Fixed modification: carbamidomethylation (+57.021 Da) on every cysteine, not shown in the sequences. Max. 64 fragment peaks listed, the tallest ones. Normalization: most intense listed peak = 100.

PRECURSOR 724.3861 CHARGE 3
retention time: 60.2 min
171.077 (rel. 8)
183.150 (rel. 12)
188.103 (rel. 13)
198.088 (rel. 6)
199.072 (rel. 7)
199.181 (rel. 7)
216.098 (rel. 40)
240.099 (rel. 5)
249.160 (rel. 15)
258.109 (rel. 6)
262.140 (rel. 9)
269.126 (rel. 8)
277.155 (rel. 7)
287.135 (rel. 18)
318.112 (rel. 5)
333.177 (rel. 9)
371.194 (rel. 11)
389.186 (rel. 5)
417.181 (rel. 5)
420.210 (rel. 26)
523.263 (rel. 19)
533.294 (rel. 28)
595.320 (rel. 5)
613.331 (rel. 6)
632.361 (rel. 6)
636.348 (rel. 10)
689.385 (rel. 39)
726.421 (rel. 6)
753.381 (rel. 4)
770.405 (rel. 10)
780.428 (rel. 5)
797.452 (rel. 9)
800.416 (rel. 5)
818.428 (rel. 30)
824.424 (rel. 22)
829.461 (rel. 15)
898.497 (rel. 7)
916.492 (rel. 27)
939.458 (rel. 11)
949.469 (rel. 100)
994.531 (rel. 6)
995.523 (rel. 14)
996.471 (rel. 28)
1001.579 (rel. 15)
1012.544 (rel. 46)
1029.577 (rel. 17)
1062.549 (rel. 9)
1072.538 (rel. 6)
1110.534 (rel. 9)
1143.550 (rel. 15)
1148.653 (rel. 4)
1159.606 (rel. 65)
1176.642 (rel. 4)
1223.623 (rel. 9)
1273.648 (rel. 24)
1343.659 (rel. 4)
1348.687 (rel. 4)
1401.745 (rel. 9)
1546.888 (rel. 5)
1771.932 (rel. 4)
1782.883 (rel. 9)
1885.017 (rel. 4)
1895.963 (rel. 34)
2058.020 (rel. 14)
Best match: NTAIEQLKNPIMEGVLSADK (prob. 99%)
Monoisotopic mass: 2170.1304 Da; Precursor error: +2.8 ppm; Explained intensity: 63%; Bond coverage: 15 of 19
Fragment matches: 188.103 is a2, 198.088 is b2-18, 199.072 is b2-17, 216.098 is b2, 240.099 is internal EQ-18, 258.109 is internal EQ, 262.140 is y2, 269.126 is b3-18, 287.135 is b3, 318.112 is internal MEG, 333.177 is y3, 371.194 is internal IEQ, 417.181 is internal MEGV, 420.210 is y4, 523.263 is y10-17(2+), 533.294 is y5, 632.361 is y6, 689.385 is y7, 753.381 is b7-17, 770.405 is b7, 800.416 is y8-18, 818.428 is y8, 898.497 is b8, 949.469 is y9, 994.531 is b9-18, 995.523 is b9-17, 1012.544 is b9, 1062.549 is y10, 1159.606 is y11, 1273.648 is y12, 1401.745 is y13, 1771.932 is y16, 1885.017 is y17

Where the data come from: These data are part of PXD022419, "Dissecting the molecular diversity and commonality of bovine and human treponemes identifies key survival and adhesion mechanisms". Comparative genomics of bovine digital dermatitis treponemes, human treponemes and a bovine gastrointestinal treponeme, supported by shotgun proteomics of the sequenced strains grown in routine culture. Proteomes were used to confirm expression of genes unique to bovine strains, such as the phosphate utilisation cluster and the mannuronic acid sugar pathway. Experimental condition: organism: Treponema phagedenis; material: cell pellet. The protein sample was treated with trypsin for digestion. Instrument used: Q Exactive.